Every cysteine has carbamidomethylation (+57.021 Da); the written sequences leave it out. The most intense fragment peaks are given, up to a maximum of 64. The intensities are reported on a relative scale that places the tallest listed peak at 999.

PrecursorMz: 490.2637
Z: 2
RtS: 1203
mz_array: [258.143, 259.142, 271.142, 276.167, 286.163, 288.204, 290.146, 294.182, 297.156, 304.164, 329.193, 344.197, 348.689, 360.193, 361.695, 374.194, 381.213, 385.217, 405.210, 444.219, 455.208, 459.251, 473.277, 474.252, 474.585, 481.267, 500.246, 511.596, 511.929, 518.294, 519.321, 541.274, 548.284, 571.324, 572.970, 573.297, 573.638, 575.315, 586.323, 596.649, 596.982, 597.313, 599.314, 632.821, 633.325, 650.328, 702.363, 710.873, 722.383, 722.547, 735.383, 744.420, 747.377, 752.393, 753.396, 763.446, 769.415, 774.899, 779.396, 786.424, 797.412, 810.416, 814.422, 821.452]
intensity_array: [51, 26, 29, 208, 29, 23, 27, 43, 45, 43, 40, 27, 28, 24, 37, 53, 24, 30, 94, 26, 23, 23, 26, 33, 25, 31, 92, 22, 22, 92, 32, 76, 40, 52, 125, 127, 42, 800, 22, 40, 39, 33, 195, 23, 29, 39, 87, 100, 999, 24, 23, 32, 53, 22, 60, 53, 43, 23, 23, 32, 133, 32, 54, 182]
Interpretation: GTVFGLETR (99%)
Molecular formula: C43H70N12O14 | Calculated mass: 978.5134 Da | Error: -0.6 ppm | Intensity explained: 51% | Cleavages seen: 6 of 8 | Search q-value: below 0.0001
Peak identities: 258.14 b3 | 259.14 y2-NH3 | 276.17 y2 | 304.16 internal VFG | 361.70 y6++ | 405.21 b4 | 444.22 b5-H2O | 518.29 y4 | 575.32 b6 | 722.38 y6 | 821.45 y7

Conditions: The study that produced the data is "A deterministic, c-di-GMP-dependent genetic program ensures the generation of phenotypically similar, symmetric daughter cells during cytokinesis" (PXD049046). Species: Myxococcus xanthus. Conditions of this sample: material: cells; treatment: biotin 100 µM and cephalexin 35 µg/ml; time: 4 h; medium: 1% CTT liquid medium; extract: streptavidin enrichment of biotinylated proteins, on-bead tryptic digest. Protein digestion was performed with trypsin. Fragment spectra were generated by HCD and measured on Orbitrap Exploris 480.